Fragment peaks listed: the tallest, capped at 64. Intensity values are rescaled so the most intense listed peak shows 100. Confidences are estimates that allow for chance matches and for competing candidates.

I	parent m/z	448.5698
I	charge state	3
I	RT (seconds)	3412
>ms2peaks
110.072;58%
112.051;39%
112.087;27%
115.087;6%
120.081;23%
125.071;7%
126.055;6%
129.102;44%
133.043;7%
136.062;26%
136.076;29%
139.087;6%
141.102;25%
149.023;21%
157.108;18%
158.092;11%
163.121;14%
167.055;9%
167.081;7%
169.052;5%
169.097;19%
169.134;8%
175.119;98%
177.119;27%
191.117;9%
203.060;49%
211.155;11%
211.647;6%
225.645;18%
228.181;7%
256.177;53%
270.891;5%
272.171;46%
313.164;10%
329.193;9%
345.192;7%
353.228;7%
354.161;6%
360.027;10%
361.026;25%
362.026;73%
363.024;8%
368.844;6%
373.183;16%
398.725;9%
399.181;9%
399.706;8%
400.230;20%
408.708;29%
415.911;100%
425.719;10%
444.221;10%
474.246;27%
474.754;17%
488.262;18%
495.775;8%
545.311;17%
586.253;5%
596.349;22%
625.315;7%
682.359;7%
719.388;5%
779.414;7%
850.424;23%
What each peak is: y1 (175.119) | b2 (256.177) | b3 (353.228) | b3++ (177.119) | b4++ (225.645) | y1-H2O (157.108) | y1-NH3 (158.092) | y7-H3PO4++ (398.725) | y9-H3PO4++ (495.775) | y10-H3PO4++ (545.311) | b2-NH3++ (120.081) | a2 (228.181) | precursor-H3PO4+++ (415.911) | immonium R-NH3 (112.087)
Leading candidate: RVPPPALS[+79.9663]RDR
Match probability: 0.99
Next best: none
Modifications: phosphorylation on S8; Molecular formula: C54H95N20O18P; Calculated monoisotopic mass: 1342.6871 Da; Mass error: +0.4 ppm; Matched intensity: 33%; Bond coverage: 4 of 10; Source protein: Eukaryotic translation initiation factor 3 subunit A (EIF3A, Q14152); Position in protein: 1329-1339; Species: Homo sapiens; Order not shown by the fragments: R1-V2, P5-D10

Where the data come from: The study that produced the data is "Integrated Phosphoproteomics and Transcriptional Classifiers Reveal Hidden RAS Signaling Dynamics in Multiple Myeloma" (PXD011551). Sampled organism(s): Homo sapiens. Experimental condition: health: multiple myeloma; strain: MM.1S; extract: phosphopeptide enrichment (Fe3+-IMAC). Peptides were generated by digestion with trypsin. How were the spectra acquired? On Q Exactive Plus, using HCD.